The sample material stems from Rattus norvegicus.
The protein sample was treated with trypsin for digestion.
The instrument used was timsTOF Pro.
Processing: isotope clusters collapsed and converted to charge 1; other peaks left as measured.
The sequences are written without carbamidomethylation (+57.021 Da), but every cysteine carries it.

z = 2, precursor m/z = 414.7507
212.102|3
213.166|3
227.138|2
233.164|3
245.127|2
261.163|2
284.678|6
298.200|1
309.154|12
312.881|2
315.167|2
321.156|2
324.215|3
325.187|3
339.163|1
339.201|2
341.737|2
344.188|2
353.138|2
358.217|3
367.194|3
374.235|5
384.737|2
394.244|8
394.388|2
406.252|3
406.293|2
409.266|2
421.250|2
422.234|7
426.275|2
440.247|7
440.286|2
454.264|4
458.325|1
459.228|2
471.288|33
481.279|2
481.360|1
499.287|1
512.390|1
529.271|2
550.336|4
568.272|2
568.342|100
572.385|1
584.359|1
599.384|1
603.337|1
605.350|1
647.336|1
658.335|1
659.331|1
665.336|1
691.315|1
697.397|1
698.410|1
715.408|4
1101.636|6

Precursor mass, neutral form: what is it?
Neutral mass: 827.487 Da; formula: (m/z − 1.00728) × 2.

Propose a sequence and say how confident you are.
- IFPPNIK, 0.90

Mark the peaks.
568.34: y5
471.29: y4
309.15: internal PPN
422.23: internal PPNI
284.68: y5++
374.24: y3
715.41: y6
454.26: y4-NH3
212.10: internal PN
233.16: a2
358.22: b3
325.19: internal PNI
261.16: b2
245.13: internal FP

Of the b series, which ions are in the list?
b2 and b3.

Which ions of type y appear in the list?
y3, y4, y5 and y6.

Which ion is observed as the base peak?
m/z 568.342: y5, the last 5 residues (PPNIK), charge 1+.

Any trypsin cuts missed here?
The peptide contains none.